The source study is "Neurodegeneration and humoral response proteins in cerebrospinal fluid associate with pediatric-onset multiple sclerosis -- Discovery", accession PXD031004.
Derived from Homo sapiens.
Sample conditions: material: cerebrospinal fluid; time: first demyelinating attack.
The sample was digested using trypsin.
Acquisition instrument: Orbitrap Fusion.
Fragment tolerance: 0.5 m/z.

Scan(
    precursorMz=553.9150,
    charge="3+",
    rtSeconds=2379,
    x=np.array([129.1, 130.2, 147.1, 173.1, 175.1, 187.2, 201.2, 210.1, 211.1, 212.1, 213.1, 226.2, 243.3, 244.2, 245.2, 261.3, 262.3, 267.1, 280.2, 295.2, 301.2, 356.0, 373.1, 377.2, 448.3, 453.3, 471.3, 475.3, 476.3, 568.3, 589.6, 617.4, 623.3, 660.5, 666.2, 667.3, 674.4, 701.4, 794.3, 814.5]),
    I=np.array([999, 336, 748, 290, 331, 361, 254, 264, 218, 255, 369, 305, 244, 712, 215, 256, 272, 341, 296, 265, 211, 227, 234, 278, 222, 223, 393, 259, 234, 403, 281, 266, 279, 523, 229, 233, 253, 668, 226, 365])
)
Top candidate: EGGGGGDAAAAEGGAGAAASR - 99%
Modified residues: none
Elemental formula: C63H102N24O29
Monoisotopic mass: 1658.7245 Da
Precursor error: -0.8 ppm
Bond coverage: 8 of 20
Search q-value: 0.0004
Protein's organism: Homo sapiens
Neutral mass: 1658.723 Da
Order not fixed by the main ion series: E1-G2, G5-A11, E12-G13, G14-G16
Explained peaks:
244.2  b3
660.5  y8
814.5  b11
187.2  b2
175.1  y1
226.2  b3-H2O
262.3  y2
475.3  y5
301.2  b4